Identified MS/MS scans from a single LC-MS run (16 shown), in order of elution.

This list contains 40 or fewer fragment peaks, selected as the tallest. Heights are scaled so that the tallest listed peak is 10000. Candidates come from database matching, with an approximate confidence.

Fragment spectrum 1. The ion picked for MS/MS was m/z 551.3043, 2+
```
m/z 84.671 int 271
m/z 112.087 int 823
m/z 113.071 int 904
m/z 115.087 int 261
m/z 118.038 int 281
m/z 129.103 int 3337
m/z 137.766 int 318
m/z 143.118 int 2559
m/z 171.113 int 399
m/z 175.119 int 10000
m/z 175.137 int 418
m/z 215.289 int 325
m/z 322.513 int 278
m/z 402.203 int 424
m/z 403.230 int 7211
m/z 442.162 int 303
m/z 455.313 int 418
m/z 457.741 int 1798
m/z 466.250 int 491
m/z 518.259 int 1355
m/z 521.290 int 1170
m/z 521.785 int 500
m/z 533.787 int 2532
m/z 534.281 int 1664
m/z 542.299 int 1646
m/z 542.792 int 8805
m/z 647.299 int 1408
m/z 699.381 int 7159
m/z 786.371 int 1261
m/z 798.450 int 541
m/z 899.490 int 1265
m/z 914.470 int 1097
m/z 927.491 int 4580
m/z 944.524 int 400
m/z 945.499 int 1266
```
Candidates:
- GIKREDVER (confidence 99%)
Peak identities:
- 175.12: y1
- 403.23: y3
- 518.26: y4
- 647.30: y5
- 402.20: y6++
- 466.25: y7++
- 171.11: b2
- 455.31: b4
- 699.38: b6
- 798.45: b7
- 927.49: b8
- 786.37: y6-NH3
- 914.47: y7-NH3
- 457.74: y7-NH3++
- 143.12: a2
- 899.49: a8
- 542.30: p-H2O++
- 542.79: p-NH3++
- 112.09: R-NH3 immonium

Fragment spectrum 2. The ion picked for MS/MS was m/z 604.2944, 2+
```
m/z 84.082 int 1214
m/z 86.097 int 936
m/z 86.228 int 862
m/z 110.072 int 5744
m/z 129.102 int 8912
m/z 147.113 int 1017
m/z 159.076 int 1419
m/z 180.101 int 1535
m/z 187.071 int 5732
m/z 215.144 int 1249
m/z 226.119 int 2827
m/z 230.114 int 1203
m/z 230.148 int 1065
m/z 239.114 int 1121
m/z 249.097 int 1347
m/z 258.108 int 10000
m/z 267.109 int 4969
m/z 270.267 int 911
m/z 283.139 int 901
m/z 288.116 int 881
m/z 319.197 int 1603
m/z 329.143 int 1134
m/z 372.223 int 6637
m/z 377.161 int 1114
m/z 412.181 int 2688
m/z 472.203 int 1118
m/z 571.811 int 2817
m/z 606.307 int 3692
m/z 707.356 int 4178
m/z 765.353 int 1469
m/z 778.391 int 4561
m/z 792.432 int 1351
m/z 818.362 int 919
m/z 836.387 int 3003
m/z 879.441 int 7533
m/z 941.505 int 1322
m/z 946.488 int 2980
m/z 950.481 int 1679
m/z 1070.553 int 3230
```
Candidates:
- ADAATATGTETKA (confidence 99%)
Peak identities:
- 319.20: y3
- 606.31: y6
- 707.36: y7
- 778.39: y8
- 879.44: y9
- 950.48: y10
- 187.07: b2
- 258.11: b3
- 329.14: b4
- 412.18: b5-H2O
- 159.08: a2
- 230.11: a3
- 230.15: int(TK)
- 288.12: int(GTE)
- 84.08: K-NH3 immonium

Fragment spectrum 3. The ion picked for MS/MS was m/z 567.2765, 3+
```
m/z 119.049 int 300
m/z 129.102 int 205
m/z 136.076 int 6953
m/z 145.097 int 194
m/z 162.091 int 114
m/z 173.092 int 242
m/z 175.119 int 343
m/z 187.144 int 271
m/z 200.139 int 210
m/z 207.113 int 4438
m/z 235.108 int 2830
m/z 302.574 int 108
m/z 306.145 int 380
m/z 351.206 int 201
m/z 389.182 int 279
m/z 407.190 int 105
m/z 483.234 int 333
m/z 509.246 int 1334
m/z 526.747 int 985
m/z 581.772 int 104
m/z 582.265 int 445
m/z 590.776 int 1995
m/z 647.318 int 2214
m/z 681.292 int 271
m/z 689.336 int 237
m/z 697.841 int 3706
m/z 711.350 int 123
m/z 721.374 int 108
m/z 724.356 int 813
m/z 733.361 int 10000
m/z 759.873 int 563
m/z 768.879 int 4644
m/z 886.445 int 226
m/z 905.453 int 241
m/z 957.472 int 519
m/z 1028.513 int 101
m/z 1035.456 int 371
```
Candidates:
- YAATIQSQRGDYNGR (confidence 99%)
Peak identities:
- 175.12: y1
- 509.25: y4
- 681.29: y6
- 483.23: y8++
- 526.75: y9++
- 590.78: y10++
- 647.32: y11++
- 697.84: y12++
- 733.36: y13++
- 768.88: y14++
- 235.11: b2
- 306.15: b3
- 407.19: b4
- 1035.46: y9-NH3
- 581.77: y10-H2O++
- 582.27: y10-NH3++
- 724.36: y13-H2O++
- 759.87: y14-H2O++
- 389.18: b4-H2O
- 207.11: a2
- 145.10: int(AT-CO)
- 173.09: int(AT)
- 136.08: Y immonium

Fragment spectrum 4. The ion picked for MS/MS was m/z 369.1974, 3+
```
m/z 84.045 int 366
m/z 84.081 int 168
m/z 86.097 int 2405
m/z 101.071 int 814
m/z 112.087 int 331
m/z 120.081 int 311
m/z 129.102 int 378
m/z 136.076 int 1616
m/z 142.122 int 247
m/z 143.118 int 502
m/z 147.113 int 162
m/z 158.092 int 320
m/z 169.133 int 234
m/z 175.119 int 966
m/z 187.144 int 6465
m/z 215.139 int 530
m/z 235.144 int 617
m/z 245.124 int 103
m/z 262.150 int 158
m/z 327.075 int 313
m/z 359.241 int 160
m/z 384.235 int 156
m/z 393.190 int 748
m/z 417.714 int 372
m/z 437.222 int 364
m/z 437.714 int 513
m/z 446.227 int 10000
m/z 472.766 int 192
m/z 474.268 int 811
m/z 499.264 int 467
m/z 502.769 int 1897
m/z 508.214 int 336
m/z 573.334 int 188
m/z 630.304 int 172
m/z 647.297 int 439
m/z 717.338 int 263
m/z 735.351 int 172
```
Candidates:
- TLGGIRDMSR (confidence 99%)
Peak identities:
- 175.12: y1
- 262.15: y2
- 393.19: y3
- 508.21: y4
- 417.71: y7++
- 446.23: y8++
- 502.77: y9++
- 215.14: b2
- 158.09: y1-NH3
- 245.12: y2-NH3
- 647.30: y5-NH3
- 437.22: y8-H2O++
- 437.71: y8-NH3++
- 187.14: a2
- 384.24: int(GGIR)
- 86.10: L/I immonium
- 112.09: R-NH3 immonium

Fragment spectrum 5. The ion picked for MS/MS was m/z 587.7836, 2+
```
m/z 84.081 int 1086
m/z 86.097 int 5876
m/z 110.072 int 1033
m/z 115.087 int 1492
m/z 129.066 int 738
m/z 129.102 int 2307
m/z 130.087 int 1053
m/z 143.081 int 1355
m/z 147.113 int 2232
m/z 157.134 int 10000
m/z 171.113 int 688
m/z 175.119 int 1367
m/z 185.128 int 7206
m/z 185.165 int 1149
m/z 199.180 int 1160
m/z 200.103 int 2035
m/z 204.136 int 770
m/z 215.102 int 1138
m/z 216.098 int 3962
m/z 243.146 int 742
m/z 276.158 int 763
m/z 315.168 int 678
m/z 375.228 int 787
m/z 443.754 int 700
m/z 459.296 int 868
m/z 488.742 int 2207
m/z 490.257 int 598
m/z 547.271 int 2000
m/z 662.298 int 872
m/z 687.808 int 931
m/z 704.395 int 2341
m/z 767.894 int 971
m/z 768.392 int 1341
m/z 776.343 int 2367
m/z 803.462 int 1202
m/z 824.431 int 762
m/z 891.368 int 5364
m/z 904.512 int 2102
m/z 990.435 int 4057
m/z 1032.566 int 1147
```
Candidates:
- ALVDNDGDVEK (confidence 99%)
Peak identities:
- 147.11: y1
- 276.16: y2
- 375.23: y3
- 490.26: y4
- 547.27: y5
- 662.30: y6
- 776.34: y7
- 891.37: y8
- 990.44: y9
- 185.13: b2
- 129.10: y1-H2O
- 130.09: y1-NH3
- 157.13: a2
- 215.10: int(VD)
- 84.08: K-NH3 immonium
- 86.10: L/I immonium
Apparently also in the isolation window: AAGATVTNTALGK [z=2] - b2 143.08, b3 200.10, y2 204.14, y7 704.40, y8 803.46, y9 904.51, y11 1032.57

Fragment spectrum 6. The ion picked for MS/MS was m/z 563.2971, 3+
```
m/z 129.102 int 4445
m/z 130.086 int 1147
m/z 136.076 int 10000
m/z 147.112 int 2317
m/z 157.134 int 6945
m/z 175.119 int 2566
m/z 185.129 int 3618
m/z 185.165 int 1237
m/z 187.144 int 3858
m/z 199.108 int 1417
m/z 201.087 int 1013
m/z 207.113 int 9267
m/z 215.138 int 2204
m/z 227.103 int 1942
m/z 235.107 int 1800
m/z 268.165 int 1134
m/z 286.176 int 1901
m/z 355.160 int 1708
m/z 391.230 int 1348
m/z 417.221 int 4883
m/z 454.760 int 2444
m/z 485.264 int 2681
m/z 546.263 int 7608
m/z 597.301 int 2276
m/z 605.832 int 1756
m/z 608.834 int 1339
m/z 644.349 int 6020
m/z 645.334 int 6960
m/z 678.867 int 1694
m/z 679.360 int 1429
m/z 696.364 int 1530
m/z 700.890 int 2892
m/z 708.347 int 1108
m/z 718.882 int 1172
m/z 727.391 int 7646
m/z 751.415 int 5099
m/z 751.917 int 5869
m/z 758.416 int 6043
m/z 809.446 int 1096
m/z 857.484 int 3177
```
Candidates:
- AYPEQNKVLVEGANR (confidence 99%)
Peak identities:
- 175.12: y1
- 417.22: y4
- 546.26: y5
- 645.33: y6
- 758.42: y7
- 857.48: y8
- 678.87: y12++
- 727.39: y13++
- 485.26: y13+++
- 235.11: b2
- 605.83: y11-NH3++
- 718.88: y13-NH3++
- 207.11: a2
- 199.11: int(PE-CO)
- 227.10: int(PE)
- 355.16: int(PEQ)
- 597.30: int(PEQNK)
- 696.36: int(PEQNKV)
- 136.08: Y immonium

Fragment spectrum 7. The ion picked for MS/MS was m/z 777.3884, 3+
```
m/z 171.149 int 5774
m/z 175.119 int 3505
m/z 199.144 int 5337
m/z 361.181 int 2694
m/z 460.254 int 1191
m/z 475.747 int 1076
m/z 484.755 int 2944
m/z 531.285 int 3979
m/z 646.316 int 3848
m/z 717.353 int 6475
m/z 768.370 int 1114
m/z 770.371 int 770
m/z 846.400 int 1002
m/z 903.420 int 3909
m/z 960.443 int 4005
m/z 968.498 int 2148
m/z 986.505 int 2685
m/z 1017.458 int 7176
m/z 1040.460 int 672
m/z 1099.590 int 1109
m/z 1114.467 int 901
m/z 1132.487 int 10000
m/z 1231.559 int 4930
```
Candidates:
- VVVDKENTTIVDGGGEADAVADR (confidence 99%)
Peak identities:
- 175.12: y1
- 361.18: y3
- 460.25: y4
- 531.29: y5
- 646.32: y6
- 717.35: y7
- 846.40: y8
- 903.42: y9
- 960.44: y10
- 1017.46: y11
- 1132.49: y12
- 1231.56: y13
- 199.14: b2
- 986.51: b9
- 1099.59: b10
- 1114.47: y12-H2O
- 968.50: b9-H2O
- 484.76: b9-H2O++
- 171.15: a2

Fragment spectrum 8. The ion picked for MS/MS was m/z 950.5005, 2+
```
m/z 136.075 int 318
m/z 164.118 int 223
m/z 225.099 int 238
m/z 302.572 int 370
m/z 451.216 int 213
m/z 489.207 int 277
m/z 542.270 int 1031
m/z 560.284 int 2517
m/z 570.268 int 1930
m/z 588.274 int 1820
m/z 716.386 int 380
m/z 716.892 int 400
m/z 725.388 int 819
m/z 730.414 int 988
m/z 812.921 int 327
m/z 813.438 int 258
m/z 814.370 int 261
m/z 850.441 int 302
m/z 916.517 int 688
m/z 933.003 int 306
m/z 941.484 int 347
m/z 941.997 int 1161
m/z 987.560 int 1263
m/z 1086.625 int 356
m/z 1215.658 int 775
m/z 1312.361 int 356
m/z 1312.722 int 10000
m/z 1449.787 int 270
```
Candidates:
- VTYSHPEVASVGLTAAAAR (confidence 90%)
Peak identities:
- 730.41: y8
- 916.52: y10
- 987.56: y11
- 1086.63: y12
- 1215.66: y13
- 1312.72: y14
- 1449.79: y15
- 725.39: y15++
- 850.44: y17++
- 451.22: b4
- 588.27: b5
- 814.37: b7
- 716.39: y15-H2O++
- 716.89: y15-NH3++
- 570.27: b5-H2O
- 560.28: a5
- 941.48: p-H2O++
- 942.00: p-NH3++
- 225.10: int(SH)
- 489.21: int(TYSH)
- 136.08: Y immonium

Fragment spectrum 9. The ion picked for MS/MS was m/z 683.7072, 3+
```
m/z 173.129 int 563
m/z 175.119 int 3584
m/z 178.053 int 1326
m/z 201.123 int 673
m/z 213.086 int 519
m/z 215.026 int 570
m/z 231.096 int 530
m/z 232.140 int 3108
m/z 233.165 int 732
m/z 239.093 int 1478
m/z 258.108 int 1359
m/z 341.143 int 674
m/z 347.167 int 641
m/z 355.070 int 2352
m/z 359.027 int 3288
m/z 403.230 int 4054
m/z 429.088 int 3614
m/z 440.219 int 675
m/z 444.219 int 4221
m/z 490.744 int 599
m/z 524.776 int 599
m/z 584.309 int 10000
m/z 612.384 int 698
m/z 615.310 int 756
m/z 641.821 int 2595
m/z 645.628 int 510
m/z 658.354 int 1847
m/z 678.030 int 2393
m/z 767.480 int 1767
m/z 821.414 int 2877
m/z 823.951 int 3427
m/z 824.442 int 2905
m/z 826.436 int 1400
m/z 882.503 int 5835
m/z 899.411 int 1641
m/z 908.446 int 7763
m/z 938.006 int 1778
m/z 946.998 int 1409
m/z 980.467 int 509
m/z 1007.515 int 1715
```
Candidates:
- RIVAIVDDVAPREPDVER (confidence 90%)
Peak identities:
- 175.12: y1
- 403.23: y3
- 615.31: y5
- 584.31: y10++
- 641.82: y11++
- 947.00: y17++
- 767.48: b7
- 882.50: b8
- 823.95: b15++
- 938.01: b17++
- 980.47: y8-NH3
- 490.74: y8-NH3++
- 678.03: p-NH3+++
- 213.09: int(PD)

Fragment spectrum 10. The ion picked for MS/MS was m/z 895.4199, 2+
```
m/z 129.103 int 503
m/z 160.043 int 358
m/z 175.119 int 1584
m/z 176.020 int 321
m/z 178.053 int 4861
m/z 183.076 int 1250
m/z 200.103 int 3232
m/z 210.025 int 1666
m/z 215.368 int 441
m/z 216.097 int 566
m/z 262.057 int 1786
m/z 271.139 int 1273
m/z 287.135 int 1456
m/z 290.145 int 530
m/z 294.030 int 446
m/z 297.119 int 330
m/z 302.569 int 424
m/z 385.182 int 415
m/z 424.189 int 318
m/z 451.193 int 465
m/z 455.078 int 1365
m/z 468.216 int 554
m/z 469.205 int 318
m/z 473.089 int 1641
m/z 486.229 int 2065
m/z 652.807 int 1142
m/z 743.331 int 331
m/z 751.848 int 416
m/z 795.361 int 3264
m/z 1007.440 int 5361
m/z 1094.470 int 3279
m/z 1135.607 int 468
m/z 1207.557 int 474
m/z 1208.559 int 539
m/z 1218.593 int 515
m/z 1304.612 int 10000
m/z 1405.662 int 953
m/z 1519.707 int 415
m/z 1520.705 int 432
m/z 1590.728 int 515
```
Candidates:
- AQANTPLSPDGTFAEDR (confidence 99%)
Peak identities:
- 175.12: y1
- 290.15: y2
- 795.36: y7
- 1007.44: y9
- 1094.47: y10
- 1207.56: y11
- 1304.61: y12
- 652.81: y12++
- 1405.66: y13
- 1519.71: y14
- 1590.73: y15
- 200.10: b2
- 271.14: b3
- 385.18: b4
- 486.23: b5
- 183.08: b2-NH3
- 468.22: b5-H2O
- 469.21: b5-NH3
- 216.10: int(NT)
- 287.14: int(ANT)
- 1208.56: y11 iso1
- 1520.71: y14 iso1

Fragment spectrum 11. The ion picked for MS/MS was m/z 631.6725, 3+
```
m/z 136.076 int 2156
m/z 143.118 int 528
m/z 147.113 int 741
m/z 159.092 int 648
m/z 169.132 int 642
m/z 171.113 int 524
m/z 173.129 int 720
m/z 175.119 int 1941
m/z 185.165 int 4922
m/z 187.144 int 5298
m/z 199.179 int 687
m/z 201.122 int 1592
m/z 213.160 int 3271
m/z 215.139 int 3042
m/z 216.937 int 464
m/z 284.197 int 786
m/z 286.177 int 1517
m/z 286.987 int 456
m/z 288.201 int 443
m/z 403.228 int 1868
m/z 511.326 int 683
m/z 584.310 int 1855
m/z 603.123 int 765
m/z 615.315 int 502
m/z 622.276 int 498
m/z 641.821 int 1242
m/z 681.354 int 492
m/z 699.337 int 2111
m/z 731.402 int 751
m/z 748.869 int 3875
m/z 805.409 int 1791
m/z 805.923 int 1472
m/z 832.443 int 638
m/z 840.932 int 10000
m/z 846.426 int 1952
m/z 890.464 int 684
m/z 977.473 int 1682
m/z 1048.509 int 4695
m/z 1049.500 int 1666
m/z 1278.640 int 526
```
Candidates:
- IVAIVDDVAPREPDVER (confidence 99%)
Peak identities:
- 175.12: y1
- 403.23: y3
- 615.32: y5
- 584.31: y10++
- 641.82: y11++
- 699.34: y12++
- 748.87: y13++
- 805.41: y14++
- 840.93: y15++
- 890.46: y16++
- 213.16: b2
- 284.20: b3
- 185.17: a2
- 143.12: int(VA-CO)
- 171.11: int(VA)

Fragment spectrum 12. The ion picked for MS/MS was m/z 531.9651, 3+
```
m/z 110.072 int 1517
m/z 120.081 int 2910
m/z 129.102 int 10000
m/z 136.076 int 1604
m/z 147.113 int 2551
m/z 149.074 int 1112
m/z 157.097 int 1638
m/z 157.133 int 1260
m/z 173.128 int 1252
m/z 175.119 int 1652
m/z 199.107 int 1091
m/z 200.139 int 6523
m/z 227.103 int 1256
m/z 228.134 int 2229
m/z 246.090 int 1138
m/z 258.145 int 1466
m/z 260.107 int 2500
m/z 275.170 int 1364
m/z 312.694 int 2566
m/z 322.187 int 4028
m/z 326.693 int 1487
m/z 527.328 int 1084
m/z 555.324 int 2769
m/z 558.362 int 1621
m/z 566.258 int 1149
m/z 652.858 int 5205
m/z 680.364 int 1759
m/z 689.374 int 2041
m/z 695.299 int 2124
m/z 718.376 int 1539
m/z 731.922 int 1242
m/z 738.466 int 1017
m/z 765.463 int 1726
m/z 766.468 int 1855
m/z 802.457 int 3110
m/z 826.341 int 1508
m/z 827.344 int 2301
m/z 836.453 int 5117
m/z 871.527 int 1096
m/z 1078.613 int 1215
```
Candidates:
- MNLNHLEAIALVQK (confidence 90%)
Peak identities:
- 147.11: y1
- 275.17: y2
- 558.36: y5
- 871.53: y8
- 731.92: y13++
- 246.09: b2
- 129.10: y1-H2O
- 258.15: y2-NH3
- 110.07: H immonium

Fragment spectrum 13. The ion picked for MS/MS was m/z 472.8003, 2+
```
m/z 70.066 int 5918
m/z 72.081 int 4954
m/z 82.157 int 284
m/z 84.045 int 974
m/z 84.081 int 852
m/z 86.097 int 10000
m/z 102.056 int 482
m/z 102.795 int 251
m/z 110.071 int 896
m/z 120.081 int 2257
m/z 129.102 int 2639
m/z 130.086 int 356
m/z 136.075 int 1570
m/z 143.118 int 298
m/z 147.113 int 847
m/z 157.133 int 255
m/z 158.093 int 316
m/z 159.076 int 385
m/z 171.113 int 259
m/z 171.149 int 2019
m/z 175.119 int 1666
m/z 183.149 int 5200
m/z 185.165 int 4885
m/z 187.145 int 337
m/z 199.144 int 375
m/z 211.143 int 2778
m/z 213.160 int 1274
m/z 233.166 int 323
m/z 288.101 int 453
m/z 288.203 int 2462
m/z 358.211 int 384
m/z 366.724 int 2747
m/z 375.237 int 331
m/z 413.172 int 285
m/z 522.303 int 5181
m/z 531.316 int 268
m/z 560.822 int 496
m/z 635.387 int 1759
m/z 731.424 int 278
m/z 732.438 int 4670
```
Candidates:
- VIPLFVTR (confidence 98%)
Peak identities:
- 175.12: y1
- 375.24: y3
- 522.30: y4
- 635.39: y5
- 732.44: y6
- 366.72: y6++
- 213.16: b2
- 158.09: y1-NH3
- 358.21: y3-NH3
- 185.17: a2
- 183.15: int(IP-CO)
- 211.14: int(IP)
- 70.07: P immonium
- 72.08: V immonium
- 86.10: L/I immonium
- 120.08: F immonium

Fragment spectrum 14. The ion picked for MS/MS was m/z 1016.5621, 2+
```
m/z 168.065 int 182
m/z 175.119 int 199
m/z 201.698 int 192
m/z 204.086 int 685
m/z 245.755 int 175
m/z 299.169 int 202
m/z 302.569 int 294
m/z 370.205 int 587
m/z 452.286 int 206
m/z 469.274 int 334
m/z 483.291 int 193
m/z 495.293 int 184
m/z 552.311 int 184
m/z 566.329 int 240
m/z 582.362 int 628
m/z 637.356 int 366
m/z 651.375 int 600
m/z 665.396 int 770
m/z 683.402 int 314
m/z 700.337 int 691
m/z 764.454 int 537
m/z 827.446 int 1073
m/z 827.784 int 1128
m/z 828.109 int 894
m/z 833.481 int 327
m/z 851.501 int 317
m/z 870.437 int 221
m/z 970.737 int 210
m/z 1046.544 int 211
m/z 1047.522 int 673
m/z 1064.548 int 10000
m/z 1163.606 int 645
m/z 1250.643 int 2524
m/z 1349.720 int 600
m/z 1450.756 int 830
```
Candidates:
- VAVQALTVSVPPGLPQNGER (confidence 90%)
Peak identities:
- 175.12: y1
- 700.34: y6
- 870.44: y8
- 1064.55: y10
- 1163.61: y11
- 1250.64: y12
- 1349.72: y13
- 1450.76: y14
- 469.27: b5
- 582.36: b6
- 683.40: b7
- 1046.54: y10-H2O
- 1047.52: y10-NH3
- 665.40: b7-H2O
- 764.45: b8-H2O
- 851.50: b9-H2O
- 299.17: int(AVQ)
- 370.21: int(AVQA)

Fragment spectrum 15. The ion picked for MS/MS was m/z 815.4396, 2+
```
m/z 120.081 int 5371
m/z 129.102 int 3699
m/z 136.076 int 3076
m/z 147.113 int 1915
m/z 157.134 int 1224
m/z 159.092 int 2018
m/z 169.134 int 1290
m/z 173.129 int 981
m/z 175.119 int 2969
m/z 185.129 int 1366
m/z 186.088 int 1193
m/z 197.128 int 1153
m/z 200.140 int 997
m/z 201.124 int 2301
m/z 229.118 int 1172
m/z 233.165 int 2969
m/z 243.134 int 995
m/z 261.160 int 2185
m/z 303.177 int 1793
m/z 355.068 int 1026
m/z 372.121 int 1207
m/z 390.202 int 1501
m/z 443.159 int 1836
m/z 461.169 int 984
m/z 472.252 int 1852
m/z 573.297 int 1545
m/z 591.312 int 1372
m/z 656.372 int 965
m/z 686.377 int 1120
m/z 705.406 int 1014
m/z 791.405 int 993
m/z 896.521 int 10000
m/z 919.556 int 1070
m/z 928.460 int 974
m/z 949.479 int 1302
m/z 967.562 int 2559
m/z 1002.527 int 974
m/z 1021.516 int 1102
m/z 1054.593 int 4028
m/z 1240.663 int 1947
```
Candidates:
- FLEWSAPLLTPAER (confidence 99%)
Peak identities:
- 175.12: y1
- 472.25: y4
- 573.30: y5
- 686.38: y6
- 896.52: y8
- 967.56: y9
- 1054.59: y10
- 1240.66: y11
- 261.16: b2
- 390.20: b3
- 233.17: a2
- 243.13: int(LE)
- 120.08: F immonium
- 159.09: W immonium

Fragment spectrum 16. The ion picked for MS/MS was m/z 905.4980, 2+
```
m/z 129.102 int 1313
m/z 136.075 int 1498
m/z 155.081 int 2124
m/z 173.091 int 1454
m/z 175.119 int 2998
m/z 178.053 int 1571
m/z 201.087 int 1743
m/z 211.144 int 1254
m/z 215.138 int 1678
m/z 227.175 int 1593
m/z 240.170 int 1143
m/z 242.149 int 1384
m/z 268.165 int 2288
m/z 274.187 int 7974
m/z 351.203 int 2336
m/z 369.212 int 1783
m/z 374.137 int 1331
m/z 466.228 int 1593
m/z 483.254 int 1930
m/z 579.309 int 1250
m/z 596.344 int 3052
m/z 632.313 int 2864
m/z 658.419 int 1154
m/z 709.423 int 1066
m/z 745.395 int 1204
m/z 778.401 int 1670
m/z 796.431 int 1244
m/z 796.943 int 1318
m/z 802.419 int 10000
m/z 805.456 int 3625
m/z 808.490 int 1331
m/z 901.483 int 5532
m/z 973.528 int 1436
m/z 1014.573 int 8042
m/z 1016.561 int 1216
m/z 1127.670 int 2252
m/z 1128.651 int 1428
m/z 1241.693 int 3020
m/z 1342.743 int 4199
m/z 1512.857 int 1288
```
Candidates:
- EAPGLTNILVGLGWDVR (confidence 99%)
Peak identities:
- 175.12: y1
- 274.19: y2
- 632.31: y5
- 745.40: y6
- 802.42: y7
- 901.48: y8
- 1014.57: y9
- 1127.67: y10
- 1241.69: y11
- 1342.74: y12
- 1512.86: y14
- 805.46: y15++
- 201.09: b2
- 796.43: b8
- 796.94: y15-NH3++
- 778.40: b8-H2O
- 173.09: a2
- 155.08: int(PG)
- 215.14: int(LT)
- 227.18: int(IL)
- 268.17: int(PGL)
- 369.21: int(PGLT)
- 483.25: int(PGLTN)
- 596.34: int(PGLTNI)

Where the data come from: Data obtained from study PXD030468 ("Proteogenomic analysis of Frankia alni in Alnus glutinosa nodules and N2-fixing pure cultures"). The sample is from Frankia alni. The sample: strain: ACN14a. Digestion of the proteins employed trypsin. Tandem mass spectra were obtained on Q Exactive HF.